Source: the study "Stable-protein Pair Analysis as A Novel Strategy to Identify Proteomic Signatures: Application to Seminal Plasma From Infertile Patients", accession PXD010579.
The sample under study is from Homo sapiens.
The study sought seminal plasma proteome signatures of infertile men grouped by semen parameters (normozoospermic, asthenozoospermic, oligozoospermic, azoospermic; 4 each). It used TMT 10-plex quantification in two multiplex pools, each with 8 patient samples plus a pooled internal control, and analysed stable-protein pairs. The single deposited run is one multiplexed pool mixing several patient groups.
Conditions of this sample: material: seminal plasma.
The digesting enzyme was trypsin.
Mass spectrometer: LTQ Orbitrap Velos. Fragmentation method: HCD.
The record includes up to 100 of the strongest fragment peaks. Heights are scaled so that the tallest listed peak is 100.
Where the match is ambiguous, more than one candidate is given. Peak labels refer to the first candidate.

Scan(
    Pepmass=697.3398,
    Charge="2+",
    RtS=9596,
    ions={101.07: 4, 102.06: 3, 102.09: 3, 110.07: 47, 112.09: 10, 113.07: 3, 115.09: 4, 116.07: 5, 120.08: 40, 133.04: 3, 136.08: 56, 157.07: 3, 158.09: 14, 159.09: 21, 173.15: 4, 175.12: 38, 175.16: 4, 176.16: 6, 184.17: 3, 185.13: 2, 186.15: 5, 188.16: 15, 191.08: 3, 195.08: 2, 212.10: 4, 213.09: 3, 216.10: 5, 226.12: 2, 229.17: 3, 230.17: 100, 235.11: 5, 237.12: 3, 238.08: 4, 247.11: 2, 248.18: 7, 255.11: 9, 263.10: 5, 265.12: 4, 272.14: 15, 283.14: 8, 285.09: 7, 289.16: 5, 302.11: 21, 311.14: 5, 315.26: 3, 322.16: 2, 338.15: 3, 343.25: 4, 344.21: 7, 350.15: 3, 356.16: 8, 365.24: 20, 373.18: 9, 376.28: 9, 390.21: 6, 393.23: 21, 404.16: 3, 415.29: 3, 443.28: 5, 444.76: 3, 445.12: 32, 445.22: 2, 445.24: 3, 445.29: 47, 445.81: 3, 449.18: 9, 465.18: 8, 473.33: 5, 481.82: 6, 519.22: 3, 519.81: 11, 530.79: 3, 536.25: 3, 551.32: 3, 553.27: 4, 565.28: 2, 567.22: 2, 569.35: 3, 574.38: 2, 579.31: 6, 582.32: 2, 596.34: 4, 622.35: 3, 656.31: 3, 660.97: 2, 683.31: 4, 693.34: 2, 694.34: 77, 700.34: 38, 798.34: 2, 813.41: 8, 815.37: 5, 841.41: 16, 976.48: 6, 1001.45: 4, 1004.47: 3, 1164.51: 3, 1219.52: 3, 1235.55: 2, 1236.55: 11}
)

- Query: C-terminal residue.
  Arginine, symbol R.

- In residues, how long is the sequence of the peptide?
  Its length is 8 residues.

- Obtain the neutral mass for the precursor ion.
  First m/z − 1.00728, then × 2: 1392.665 Da.

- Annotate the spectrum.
  175.12 = y1 | 289.16 = y2 | 390.21 = y3 | 553.27 = y4 | 700.34 = y5 | 815.37 = y6 | 1001.45 = y7 | 393.23 = b1 | 579.31 = b2 | 694.34 = b3 | 841.41 = b4 | 1004.47 = b5 | 158.09 = y1-NH3 | 272.14 = y2-NH3 | 373.18 = y3-NH3 | 536.25 = y4-NH3 | 683.31 = y5-NH3 | 798.34 = y6-NH3 | 365.24 = a1 | 551.32 = a2 | 813.41 = a4 | 976.48 = a5 | 216.10 = int(TN) | 235.11 = int(DF-CO) | 237.12 = int(YT-CO) | 247.11 = int(YT-H2O) | 263.10 = int(DF) | 265.12 = int(YT) | 283.14 = int(FY-CO) | 302.11 = int(WD) | 311.14 = int(FY) | 449.18 = int(WDF) | 112.09 = Imm-R-NH3 | 120.08 = Imm-F | 136.08 = Imm-Y | 159.09 = Imm-W | 230.17 = whole tag

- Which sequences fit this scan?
  (tmt)-YWDFYTNR (confidence 99%)

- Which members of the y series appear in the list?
  y1, y2, y3, y4, y5, y6 and y7.

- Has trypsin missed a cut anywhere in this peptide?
  None present.

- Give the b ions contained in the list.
  b1, b2, b3, b4 and b5.